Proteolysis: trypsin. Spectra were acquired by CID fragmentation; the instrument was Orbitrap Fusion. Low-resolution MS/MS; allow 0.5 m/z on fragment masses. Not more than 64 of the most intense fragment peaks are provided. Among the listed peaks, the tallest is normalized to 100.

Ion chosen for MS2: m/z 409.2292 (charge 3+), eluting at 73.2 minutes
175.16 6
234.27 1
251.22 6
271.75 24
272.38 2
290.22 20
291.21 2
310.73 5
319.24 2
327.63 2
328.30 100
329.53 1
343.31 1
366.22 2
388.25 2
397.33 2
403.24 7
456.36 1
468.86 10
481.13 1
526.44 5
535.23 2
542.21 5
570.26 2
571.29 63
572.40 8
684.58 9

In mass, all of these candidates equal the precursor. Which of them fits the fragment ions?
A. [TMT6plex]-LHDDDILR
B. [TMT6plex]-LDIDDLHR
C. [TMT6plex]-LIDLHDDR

C
Counting the matched b and y ions gives 3 for A, 5 for B and 11 for C.

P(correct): 0.99
Marked peaks:
175.16 → y1
271.75 → y4(2+)
290.22 → y2
328.30 → y5(2+)
343.31 → b1
456.36 → b2
468.86 → b6(2+)
526.44 → b7(2+)
542.21 → y4
571.29 → b3
572.40 → b3 isotope
684.58 → b4